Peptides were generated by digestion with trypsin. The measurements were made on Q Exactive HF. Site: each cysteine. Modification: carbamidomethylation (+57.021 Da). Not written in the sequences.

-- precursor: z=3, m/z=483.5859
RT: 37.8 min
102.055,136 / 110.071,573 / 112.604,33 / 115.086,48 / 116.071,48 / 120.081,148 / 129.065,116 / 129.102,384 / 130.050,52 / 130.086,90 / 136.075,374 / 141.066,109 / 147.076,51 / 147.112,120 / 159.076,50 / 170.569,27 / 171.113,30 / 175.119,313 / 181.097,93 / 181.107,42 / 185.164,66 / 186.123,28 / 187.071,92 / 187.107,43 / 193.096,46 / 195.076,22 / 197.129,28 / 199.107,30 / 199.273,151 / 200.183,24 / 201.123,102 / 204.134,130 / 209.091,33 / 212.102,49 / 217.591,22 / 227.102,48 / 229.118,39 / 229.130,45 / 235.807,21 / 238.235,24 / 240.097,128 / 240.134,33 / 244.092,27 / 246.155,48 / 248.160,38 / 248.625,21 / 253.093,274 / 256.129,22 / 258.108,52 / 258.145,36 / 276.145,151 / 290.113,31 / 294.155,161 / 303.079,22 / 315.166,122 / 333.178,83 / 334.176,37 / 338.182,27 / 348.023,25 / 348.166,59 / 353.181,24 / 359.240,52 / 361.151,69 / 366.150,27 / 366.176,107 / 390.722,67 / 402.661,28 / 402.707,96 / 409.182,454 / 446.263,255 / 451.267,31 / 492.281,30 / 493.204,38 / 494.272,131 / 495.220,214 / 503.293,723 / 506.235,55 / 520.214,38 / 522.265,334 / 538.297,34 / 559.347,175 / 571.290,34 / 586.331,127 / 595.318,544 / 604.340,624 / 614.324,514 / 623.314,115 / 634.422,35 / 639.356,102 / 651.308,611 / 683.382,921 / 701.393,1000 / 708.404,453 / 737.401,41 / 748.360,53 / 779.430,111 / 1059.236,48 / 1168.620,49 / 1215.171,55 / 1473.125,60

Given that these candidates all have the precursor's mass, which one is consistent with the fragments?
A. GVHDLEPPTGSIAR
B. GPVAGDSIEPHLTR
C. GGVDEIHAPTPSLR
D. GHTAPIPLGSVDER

A: GVHDLEPPTGSIAR.

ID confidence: 99%
Matched peaks: 102.055 immonium E | 110.071 immonium H | 129.102 a2 | 141.066 internal TG-H2O | 159.076 internal TG | 171.113 internal PT-CO | 175.119 y1 | 181.097 internal PT-H2O | 199.107 internal PT | 201.123 internal SI | 209.091 internal EP-H2O | 227.102 internal EP | 229.118 internal DL | 229.130 y2-NH3 | 240.134 internal GSI-H2O | 246.155 y2 | 253.093 internal HD | 256.129 internal PTG | 258.145 internal GSI | 276.145 b3-H2O | 294.155 b3 | 353.181 internal PPTG | 359.240 y3 | 366.176 internal HDL | 390.722 y8-H2O^2+ | 409.182 b4 | 494.272 a5 | 495.220 internal HDLE | 503.293 y5 | 522.265 b5 | 586.331 y6-H2O | 604.340 y6 | 623.314 a6 | 651.308 b6 | 683.382 y7-H2O | 701.393 y7 | 748.360 b7